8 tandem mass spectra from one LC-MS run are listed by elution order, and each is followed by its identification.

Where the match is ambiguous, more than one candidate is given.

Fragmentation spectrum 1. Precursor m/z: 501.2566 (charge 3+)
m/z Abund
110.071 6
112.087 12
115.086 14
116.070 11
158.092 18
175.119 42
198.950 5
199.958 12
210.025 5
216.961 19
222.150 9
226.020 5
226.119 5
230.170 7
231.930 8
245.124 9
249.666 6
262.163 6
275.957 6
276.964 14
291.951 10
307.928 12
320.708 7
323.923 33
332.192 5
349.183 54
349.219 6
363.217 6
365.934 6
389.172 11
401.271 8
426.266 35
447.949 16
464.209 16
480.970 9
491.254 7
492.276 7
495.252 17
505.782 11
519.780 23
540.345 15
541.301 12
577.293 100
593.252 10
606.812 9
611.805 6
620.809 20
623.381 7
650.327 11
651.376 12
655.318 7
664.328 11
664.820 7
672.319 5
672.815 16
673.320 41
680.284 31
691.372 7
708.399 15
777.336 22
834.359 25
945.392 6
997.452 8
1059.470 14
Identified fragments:
  175.12 y1+ +R
  349.18 y3+ +SS
  464.21 y4+ +D
  1059.47 y10+
  222.15 b2++ +[TMT6plex]-GR
  540.35 b3+ +P
  519.78 b8++
  577.29 b9++ +D
  620.81 b10++ +S
  664.33 b11++ +S
  158.09 y1-NH3+
  245.12 y2-NH3+
  945.39 y9-NH3+
  426.27 b2-NH3+
  262.16 b3-NH3++
  651.38 b4-H2O+
  708.40 b5-H2O+
  611.81 b10-H2O++
  655.32 b11-H2O++
  495.25 precursor-H2O+++
  112.09 imm R-NH3
  230.17 cleaved tag
Putative peptide: [TMT6plex]-GRPEGPSQDSSR [secure]
Mass error: -0.3 ppm
Share of listed intensity explained: 49%
Backbone bonds with an ion: 6 of 11
Protein match: Filaggrin family member 2 (Flg2, A0AAA9WWH7)

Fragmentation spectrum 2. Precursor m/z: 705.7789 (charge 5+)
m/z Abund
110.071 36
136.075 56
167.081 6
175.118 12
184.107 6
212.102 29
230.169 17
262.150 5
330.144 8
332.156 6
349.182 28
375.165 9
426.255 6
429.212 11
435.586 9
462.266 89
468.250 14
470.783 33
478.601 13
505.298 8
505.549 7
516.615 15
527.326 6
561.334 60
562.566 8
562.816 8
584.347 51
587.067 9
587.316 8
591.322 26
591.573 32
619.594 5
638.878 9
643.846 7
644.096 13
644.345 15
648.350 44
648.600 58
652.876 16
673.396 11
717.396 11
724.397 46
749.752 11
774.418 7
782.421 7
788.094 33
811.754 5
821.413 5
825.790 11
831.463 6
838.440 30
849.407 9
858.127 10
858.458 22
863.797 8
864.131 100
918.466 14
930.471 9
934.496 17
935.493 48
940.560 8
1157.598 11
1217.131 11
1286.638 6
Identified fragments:
  175.12 y1+ +R
  262.15 y2+ +S
  349.18 y3+ +S
  462.27 y4+ +L
  561.33 y5+ +V
  724.40 y6+ +Y
  838.44 y7+ +N
  935.49 y8+ +P
  468.25 y8++
  940.56 b4+
  470.78 b4++
  527.33 b5++ +L
  584.35 b6++ +N
  652.88 b7++ +H
  435.59 b7+++
  717.40 b8++ +E
  478.60 b8+++
  774.42 b9++ +N
  516.62 b9+++
  673.40 b11+++ +LK[TMT6plex]
  749.75 b14+++ +GGD
  788.09 b15+++ +D
  825.79 b16+++ +L
  864.13 b17+++ +D
  934.50 b19+++ +PN
  332.16 y3-NH3+
  821.41 y7-NH3+
  918.47 y8-NH3+
  184.11 int(PN-CO)
  212.10 int(PN)
  375.17 int(PNY)
  587.32 int(PNYVL)
  110.07 imm H
  136.08 imm Y
  230.17 cleaved tag
Putative peptide: [TMT6plex]-HK[TMT6plex]TDLNHENLK[TMT6plex]GGDDLDPNYVLSSR [secure]
Mass error: -1.3 ppm
Share of listed intensity explained: 69%
Backbone bonds with an ion: 18 of 24
Protein match: Creatine kinase M-type (Ckm, P07310)

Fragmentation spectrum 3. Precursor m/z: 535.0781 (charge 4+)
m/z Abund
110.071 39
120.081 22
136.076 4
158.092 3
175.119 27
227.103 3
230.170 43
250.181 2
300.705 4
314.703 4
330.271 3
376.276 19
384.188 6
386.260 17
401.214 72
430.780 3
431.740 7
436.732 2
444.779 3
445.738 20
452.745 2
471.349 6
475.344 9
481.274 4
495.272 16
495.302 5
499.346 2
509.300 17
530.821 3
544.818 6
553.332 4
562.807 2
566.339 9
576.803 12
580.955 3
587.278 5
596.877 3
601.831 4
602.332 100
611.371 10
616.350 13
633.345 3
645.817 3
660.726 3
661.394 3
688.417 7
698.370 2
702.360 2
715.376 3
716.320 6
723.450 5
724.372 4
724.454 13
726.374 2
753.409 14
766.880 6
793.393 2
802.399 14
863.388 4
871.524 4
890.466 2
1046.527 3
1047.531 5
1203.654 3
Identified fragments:
  376.28 y1+ +K[TMT6plex]
  688.42 y4+ +PQS
  596.88 y6++ +FK[TMT6plex]
  530.82 precursor-NH3++++
  120.08 imm F
  230.17 cleaved tag
Putative peptide: [TMT6plex]-RAPMFIFK[TMT6plex]PQSK[TMT6plex] [probable]
Mass error: -0.8 ppm
Share of listed intensity explained: 15%
Backbone bonds with an ion: 3 of 11
Protein match: Myotilin (Myot, Q9JIF9)
Probable co-eluting peptide: [TMT6plex]-LRELFEADPER (3+, m/z 535.29): y1+ 175.12, y3+ 401.21, y5+ 587.28, y6+ 716.32, y7+ 863.39, b8+ 1203.65

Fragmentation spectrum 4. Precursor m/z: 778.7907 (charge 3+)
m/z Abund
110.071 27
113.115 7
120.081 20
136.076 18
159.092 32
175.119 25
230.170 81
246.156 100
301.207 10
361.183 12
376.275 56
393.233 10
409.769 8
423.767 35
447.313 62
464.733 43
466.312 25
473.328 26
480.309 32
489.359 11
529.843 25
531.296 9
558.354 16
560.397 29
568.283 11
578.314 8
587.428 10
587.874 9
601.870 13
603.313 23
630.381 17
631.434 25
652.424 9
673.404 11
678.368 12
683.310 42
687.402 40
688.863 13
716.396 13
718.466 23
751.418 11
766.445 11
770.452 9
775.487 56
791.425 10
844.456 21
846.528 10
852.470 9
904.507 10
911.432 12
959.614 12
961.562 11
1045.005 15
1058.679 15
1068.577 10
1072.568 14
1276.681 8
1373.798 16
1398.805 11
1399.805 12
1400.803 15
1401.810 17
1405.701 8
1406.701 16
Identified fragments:
  376.28 y1+ +K[TMT6plex]
  447.31 y2+ +A
  560.40 y3+ +I
  631.43 y4+ +A
  718.47 y5+ +S
  775.49 y6+ +G
  961.56 y7+ +W
  1276.68 y11+
  587.43 b1+ +[TMT6plex]-K[TMT6plex]
  846.53 b3+ +VC[Carbamidomethyl]
  423.77 b3++
  959.61 b4+ +I
  480.31 b4++
  1058.68 b5+ +V
  529.84 b5++
  558.35 b6++ +G
  601.87 b7++ +S
  630.38 b8++ +G
  1373.80 b9+ +N
  687.40 b9++
  852.47 b12++ +WGS
  159.09 imm W
  230.17 cleaved tag
Putative peptide: [TMT6plex]-K[TMT6plex]VC[Carbamidomethyl]IVGSGNWGSAIAK[TMT6plex] [secure]
Mass error: +0.2 ppm
Share of listed intensity explained: 47%
Backbone bonds with an ion: 14 of 15
Protein match: Glycerol-3-phosphate dehydrogenase [NAD(+)], cytoplasmic (Gpd1, P13707)

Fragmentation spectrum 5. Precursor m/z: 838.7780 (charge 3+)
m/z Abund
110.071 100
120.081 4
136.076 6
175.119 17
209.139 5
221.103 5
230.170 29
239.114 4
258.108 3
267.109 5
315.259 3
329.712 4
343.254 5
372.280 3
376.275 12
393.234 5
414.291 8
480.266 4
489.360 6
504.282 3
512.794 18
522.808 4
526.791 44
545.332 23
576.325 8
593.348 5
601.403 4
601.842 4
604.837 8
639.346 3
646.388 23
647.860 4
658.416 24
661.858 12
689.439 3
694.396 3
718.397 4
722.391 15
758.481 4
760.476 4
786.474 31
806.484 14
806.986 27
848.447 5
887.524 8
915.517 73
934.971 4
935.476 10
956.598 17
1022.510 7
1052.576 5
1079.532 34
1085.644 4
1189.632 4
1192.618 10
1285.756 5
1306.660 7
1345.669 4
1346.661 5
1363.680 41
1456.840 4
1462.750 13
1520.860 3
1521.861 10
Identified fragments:
  175.12 y1+ +R
  646.39 y6+
  848.45 y8+ +SD
  935.48 y9+ +S
  1022.51 y10+ +S
  1079.53 y11+ +G
  1192.62 y12+ +L
  1306.66 y13+ +N
  1363.68 y14+ +G
  1462.75 y15+ +V
  343.25 b1+ +[TMT6plex]-L
  414.29 b2+ +A
  545.33 b3+ +M
  658.42 b4+ +L
  786.47 b5+ +Q
  915.52 b6+ +E
  1052.58 b7+ +H
  526.79 b7++
  576.33 b8++ +V
  604.84 b9++ +G
  661.86 b10++ +N
  718.40 b11++ +L
  934.97 b16++
  1345.67 y14-H2O+
  1346.66 y14-NH3+
  315.26 a1+
  758.48 a5+
  887.52 a6+
  239.11 int(EH-CO)
  258.11 int(QE)
  267.11 int(EH)
  110.07 imm H
  230.17 cleaved tag
Putative peptide: [TMT6plex]-LAMLQEHVGNLGSSSDLASTVR [secure]
Mass error: +0.4 ppm
Share of listed intensity explained: 73%
Backbone bonds with an ion: 16 of 21
Protein match: Cytoskeleton-associated protein 4 (Ckap4, Q8BMK4)
Probable co-eluting peptide: [TMT6plex]-YSLEPVAAELK[TMT6plex] (2+, m/z 839.50): y1+ 376.28, b2+ 480.27, y2+ 489.36, b3+ 593.35, y4+ 689.44, b4+ 722.39, y5+ 760.48, y7+ 956.60, y8+ 1085.64, b9+ 1189.63, y10+ 1285.76

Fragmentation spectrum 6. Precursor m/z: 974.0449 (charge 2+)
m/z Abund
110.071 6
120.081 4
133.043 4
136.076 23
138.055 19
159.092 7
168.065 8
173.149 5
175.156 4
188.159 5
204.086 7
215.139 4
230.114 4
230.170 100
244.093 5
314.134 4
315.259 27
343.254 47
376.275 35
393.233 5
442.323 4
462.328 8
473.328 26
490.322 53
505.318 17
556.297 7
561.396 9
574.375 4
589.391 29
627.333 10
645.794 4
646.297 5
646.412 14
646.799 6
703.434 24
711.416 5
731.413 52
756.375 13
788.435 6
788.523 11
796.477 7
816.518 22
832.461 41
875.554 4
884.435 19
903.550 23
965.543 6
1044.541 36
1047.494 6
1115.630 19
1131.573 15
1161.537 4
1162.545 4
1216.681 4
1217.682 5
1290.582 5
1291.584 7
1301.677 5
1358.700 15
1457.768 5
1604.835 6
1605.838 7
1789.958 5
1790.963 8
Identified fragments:
  376.28 y1+ +K[TMT6plex]
  505.32 y2+ +E
  731.41 y4+ +PE
  832.46 y5+ +T
  1044.54 y7+ +PD
  1131.57 y8+ +S
  1301.68 y10+ +GL
  1358.70 y11+ +G
  1457.77 y12+ +V
  1604.84 y13+ +F
  343.25 b1+ +[TMT6plex]-I
  490.32 b2+ +F
  589.39 b3+ +V
  646.41 b4+ +G
  703.43 b5+ +G
  816.52 b6+ +L
  903.55 b7+ +S
  1115.63 b9+ +PD
  1216.68 b10+ +T
  315.26 a1+
  462.33 a2+
  561.40 a3+
  788.52 a6+
  875.55 a7+
  314.13 int(PDT)
  120.08 imm F
  230.17 cleaved tag
  1217.68 b10+ iso1
  1605.84 y13+ iso1
Putative peptide: [TMT6plex]-IFVGGLSPDTPEEK[TMT6plex] [secure]
Mass error: -0.7 ppm
Share of listed intensity explained: 71%
Backbone bonds with an ion: 11 of 13
Protein match: Heterogeneous nuclear ribonucleoprotein D0 (Hnrnpd, Q60668)

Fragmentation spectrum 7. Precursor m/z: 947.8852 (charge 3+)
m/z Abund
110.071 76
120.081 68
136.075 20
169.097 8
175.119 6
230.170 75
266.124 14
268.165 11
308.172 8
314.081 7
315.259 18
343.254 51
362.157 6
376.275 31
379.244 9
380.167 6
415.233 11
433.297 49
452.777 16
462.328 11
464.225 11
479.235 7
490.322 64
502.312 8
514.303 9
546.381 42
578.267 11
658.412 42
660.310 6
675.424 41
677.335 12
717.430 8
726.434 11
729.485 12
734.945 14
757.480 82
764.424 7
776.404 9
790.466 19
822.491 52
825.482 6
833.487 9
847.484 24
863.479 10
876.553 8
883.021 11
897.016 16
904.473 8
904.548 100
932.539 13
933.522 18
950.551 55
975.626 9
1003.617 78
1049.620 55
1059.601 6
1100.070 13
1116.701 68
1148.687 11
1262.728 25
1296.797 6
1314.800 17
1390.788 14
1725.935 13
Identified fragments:
  376.28 y1+ +K[TMT6plex]
  433.30 y2+ +G
  546.38 y3+ +L
  675.42 y4+ +E
  822.49 y5+ +F
  950.55 y6+ +Q
  1049.62 y7+ +V
  1148.69 y8+ +V
  1262.73 y9+ +N
  1390.79 y10+ +Q
  764.42 y11++ +H
  1725.94 y13+ +PT
  863.48 y13++
  343.25 b1+ +[TMT6plex]-L
  490.32 b2+ +F
  658.41 b4+ +PA
  757.48 b5+ +V
  904.55 b6+ +F
  1003.62 b7+ +V
  1116.70 b8+ +L
  1314.80 b10+ +PT
  726.43 b11++ +H
  790.47 b12++ +Q
  847.48 b13++ +N
  897.02 b14++ +V
  932.54 y6-H2O+
  933.52 y6-NH3+
  1296.80 b10-H2O+
  717.43 b11-H2O++
  315.26 a1+
  462.33 a2+
  729.49 a5+
  876.55 a6+
  975.63 a7+
  169.10 int(PA)
  266.12 int(HQ)
  268.17 int(PAV)
  380.17 int(HQN)
  415.23 int(FPAV)
  464.23 int(PTHQ)
  479.24 int(HQNV)
  514.30 int(PAVFV)
  578.27 int(PTHQN)
  677.34 int(PTHQNV)
  110.07 imm H
  120.08 imm F
  230.17 cleaved tag
Putative peptide: [TMT6plex]-LFPAVFVLPTHQNVVQFELGK[TMT6plex] [secure]
Mass error: -0.7 ppm
Share of listed intensity explained: 89%
Backbone bonds with an ion: 18 of 20
Protein match: Ryanodine receptor 1 (Ryr1, E9PZQ0)

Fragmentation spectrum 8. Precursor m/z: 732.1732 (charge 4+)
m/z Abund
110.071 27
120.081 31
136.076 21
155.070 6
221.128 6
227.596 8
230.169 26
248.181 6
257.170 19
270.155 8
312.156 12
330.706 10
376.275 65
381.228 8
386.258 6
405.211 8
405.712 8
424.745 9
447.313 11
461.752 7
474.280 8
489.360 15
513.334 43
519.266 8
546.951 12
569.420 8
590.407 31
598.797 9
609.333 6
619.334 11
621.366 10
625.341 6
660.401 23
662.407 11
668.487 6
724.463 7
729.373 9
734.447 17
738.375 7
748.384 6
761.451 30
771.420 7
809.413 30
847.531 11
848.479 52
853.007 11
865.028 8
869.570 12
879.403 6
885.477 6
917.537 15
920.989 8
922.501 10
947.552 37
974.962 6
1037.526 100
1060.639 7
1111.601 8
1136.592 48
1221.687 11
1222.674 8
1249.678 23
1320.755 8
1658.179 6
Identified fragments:
  376.28 y1+ +K[TMT6plex]
  489.36 y2+ +L
  590.41 y3+ +T
  621.37 b3+ +[TMT6plex]-LFM
  734.45 b4+ +L
  847.53 b5+ +L
  853.01 b10++
  120.08 imm F
  230.17 cleaved tag
Putative peptide: [TMT6plex]-LFMLLLEK[TMT6plex]EEQMDGTVTLK[TMT6plex] [probable]
Mass error: +2.1 ppm
Share of listed intensity explained: 21%
Backbone bonds with an ion: 7 of 18
Protein match: DNA damage-binding protein 1 (Ddb1, Q3U1J4)

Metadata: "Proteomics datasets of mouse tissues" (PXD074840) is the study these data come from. The analysed material came from Mus musculus. Sample conditions: strain: C57BL/6N; sex: male and female mixed in TMT set. Enzymatic digestion was performed using trypsin. Fragmentation was carried out by HCD, with Orbitrap Exploris 240 as the instrument.